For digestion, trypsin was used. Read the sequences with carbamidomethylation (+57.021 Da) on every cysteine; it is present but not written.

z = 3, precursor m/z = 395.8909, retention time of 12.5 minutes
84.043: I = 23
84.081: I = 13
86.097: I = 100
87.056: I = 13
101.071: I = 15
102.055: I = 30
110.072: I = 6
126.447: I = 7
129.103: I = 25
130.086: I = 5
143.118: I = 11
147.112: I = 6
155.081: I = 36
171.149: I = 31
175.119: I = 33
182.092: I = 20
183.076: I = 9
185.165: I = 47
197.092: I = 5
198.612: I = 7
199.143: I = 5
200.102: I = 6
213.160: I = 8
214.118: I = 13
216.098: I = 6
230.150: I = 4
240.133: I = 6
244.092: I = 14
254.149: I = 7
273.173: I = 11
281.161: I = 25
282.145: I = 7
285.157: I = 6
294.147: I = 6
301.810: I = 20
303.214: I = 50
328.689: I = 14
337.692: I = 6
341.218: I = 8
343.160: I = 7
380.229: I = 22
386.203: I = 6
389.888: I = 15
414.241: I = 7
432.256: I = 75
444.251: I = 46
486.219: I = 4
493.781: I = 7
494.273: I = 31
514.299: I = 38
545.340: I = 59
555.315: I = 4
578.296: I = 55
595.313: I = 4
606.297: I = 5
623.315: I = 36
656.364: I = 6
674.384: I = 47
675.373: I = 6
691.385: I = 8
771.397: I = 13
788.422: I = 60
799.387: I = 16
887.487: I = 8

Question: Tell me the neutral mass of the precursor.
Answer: M = (m/z − 1.00728) × 3 = 1184.651 Da.

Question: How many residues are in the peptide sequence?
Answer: Number of residues: 10.

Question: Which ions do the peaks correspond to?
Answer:
* 175.119 = y1 +R
* 303.214 = y2 +K
* 432.256 = y3 +E
* 545.340 = y4 +I
* 273.173 = y4²⁺
* 674.384 = y5 +E
* 337.692 = y5²⁺
* 788.422 = y6 +N
* 887.487 = y7 +V
* 444.251 = y7²⁺
* 493.781 = y8²⁺ +V
* 200.102 = b2 +QA
* 414.241 = y3-H2O
* 656.364 = y5-H2O
* 328.689 = y5-H2O²⁺
* 771.397 = y6-NH3
* 386.203 = y6-NH3²⁺
* 182.092 = b2-H2O
* 183.076 = b2-NH3
* 281.161 = b3-H2O
* 282.145 = b3-NH3
* 380.229 = b4-H2O
* 494.273 = b5-H2O
* 623.315 = b6-H2O
* 101.071 = a1
* 389.888 = precursor-H2O³⁺
* 171.149 = VV-CO internal
* 199.143 = VV internal
* 214.118 = VN internal
* 216.098 = NE-CO internal
* 244.092 = NE internal
* 343.160 = VNE internal
* 486.219 = NEIE internal
* 84.043 = immonium E-H2O
* 84.081 = immonium K-NH3
* 86.097 = immonium L/I
* 87.056 = immonium N
* 102.055 = immonium E

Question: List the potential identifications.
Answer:
1. QAVVNEIEKR: 99%

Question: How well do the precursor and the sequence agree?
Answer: The calculated m/z equals 395.8911; accordingly, the error equals -0.4 ppm.

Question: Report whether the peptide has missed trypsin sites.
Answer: The enzyme failed to cut after K9, giving a count of 1.

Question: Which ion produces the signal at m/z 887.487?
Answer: That's y7 at m/z 887.487, in other words the last 7 residues (VNEIEKR), charge 1+.

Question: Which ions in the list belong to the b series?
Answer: b2.